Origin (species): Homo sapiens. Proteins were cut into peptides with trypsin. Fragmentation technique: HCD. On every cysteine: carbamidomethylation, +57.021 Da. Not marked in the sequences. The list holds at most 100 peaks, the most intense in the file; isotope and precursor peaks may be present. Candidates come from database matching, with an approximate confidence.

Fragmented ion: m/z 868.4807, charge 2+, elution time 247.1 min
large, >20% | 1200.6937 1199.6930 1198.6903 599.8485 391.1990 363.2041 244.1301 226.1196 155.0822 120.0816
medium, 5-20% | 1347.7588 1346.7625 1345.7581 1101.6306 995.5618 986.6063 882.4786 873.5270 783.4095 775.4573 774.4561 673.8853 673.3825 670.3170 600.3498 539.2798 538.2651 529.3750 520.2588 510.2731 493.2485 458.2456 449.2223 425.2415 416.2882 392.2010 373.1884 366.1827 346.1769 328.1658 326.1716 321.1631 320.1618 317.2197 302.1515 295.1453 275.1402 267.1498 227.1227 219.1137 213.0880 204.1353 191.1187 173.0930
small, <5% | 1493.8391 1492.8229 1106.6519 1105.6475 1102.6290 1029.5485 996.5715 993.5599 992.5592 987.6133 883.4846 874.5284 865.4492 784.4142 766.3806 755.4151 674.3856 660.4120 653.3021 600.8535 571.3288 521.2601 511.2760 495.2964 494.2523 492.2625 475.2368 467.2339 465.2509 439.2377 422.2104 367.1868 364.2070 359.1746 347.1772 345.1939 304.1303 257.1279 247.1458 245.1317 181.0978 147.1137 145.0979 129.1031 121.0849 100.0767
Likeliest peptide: ATAFFPDLVNMLVLGK
ID confidence: 99%
Modified residues: none
Formula: C82H130N18O21S
Calculated mass: 1734.9379 Da
Mass error: +5.2 ppm
Bond coverage: 14 of 15
Protein: Protein-arginine deiminase type-3 (PADI3, Q9ULW8)
Location: 580-595
Measured neutral mass: 1734.947 Da
Order not fixed by the main ion series: A1-T2
Assigned peaks: 147.1137 (y_1); 204.1353 (y_2); 317.2197 (y_3); 416.2882 (y_4); 529.3750 (y_5); 660.4120 (y_6); 774.4561 (y_7); 873.5270 (y_8); 986.6063 (y_9); 1101.6306 (y_10); 1198.6903 (y_11); 599.8485 (y_11 2+); 1345.7581 (y_12); 673.3825 (y_12 2+); 1492.8229 (y_13); 173.0930 (b_2); 244.1301 (b_3); 391.1990 (b_4); 538.2651 (b_5); 129.1031 (y_1-H2O); 155.0822 (b_2-H2O); 226.1196 (b_3-H2O); 373.1884 (b_4-H2O); 520.2588 (b_5-H2O); 145.0979 (a_2); 363.2041 (a_4); 510.2731 (a_5); 191.1187 (AF-CO internal); 213.0880 (PD internal); 219.1137 (AF internal); 245.1317 (FP internal); 267.1498 (FF-CO internal); 295.1453 (FF internal); 302.1515 (TAF-H2O internal); 320.1618 (TAF internal); 326.1716 (PDL internal); 359.1746 (NML internal); 366.1827 (AFF internal); 392.2010 (FFP internal); 425.2415 (PDLV internal); 458.2456 (LVNM internal); 467.2339 (TAFF internal); 120.0816 (imm(F)); 121.0849 (imm(F) isotope); 227.1227 (b_3-H2O isotope); 321.1631 (TAF internal isotope); 364.2070 (a_4 isotope); 367.1868 (AFF internal isotope); 511.2760 (a_5 isotope); 521.2601 (b_5-H2O isotope); 600.3498 (y_11 2+ isotope); 600.8535 (y_11 2+ 2nd isotope); 673.8853 (y_12 2+ isotope); 674.3856 (y_12 2+ 2nd isotope); 775.4573 (y_7 isotope); 874.5284 (y_8 isotope); 987.6133 (y_9 isotope); 1102.6290 (y_10 isotope); 1199.6930 (y_11 isotope); 1200.6937 (y_11 2nd isotope); 1346.7625 (y_12 isotope); 1347.7588 (y_12 2nd isotope); 1493.8391 (y_13 isotope)